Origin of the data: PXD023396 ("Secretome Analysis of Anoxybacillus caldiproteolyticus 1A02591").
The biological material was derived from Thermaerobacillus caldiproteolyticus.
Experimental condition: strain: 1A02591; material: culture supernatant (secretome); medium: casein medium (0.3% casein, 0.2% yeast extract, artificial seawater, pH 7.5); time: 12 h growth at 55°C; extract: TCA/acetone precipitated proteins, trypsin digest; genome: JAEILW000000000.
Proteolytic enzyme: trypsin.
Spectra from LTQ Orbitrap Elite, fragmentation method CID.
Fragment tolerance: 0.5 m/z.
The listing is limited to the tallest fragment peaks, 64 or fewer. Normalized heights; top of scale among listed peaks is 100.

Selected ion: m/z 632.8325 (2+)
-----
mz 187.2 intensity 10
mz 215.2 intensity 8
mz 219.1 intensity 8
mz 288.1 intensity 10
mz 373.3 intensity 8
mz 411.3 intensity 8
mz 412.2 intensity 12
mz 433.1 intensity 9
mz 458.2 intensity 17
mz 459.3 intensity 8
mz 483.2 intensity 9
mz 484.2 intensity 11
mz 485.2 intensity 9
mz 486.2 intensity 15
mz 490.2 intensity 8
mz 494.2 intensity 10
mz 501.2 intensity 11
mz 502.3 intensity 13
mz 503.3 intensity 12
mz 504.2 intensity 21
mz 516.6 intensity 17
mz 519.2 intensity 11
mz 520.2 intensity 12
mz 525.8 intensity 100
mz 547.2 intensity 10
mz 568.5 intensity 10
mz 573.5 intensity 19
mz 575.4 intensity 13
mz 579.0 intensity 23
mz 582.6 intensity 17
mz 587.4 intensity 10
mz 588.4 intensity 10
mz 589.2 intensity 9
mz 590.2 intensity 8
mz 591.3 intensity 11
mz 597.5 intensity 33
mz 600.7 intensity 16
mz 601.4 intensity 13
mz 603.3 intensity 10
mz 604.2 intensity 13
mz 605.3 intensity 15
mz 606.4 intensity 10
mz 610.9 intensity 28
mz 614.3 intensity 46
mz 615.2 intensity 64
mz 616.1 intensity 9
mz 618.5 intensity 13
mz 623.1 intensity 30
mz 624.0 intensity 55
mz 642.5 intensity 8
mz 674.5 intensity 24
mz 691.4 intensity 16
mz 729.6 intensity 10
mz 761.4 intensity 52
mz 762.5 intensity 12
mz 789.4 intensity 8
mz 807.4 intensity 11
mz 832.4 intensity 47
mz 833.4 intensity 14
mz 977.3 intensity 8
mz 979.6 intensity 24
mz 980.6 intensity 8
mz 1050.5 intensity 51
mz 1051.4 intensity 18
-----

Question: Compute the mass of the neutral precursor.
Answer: With 1.00728 as the proton mass, (m/z − 1.00728) × 2 = 1263.650 Da.

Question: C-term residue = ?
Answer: Arginine, i.e. R.

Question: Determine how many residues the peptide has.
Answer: 12 residues long.

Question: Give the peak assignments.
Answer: {"y(2) +IR": 288.1, "y(4) +GL": 458.2, "y(6) +TD": 674.5, "y(7) +S": 761.4, "y(8) +A": 832.4, "y(9) +M(ox)": 979.6, "y(9)++": 490.2, "y(10) +A": 1050.5, "y(10)++": 525.8, "y(11)++ +I": 582.6, "b(2) +TI": 215.2, "b(4) +AM(ox)": 433.1, "b(5) +A": 504.2, "b(6) +S": 591.3, "b(8) +TD": 807.4, "b(10) +GL": 977.3, "b(5)-H2O": 486.2, "b(8)-H2O": 789.4, "a(2)": 187.2, "prec-H2O++": 624.0, "y(7) 13C": 762.5, "y(8) 13C": 833.4, "y(9) 13C": 980.6, "y(10) 13C": 1051.4}

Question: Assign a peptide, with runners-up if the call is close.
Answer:
1) TIAM(ox)ASTDGLIR	0.99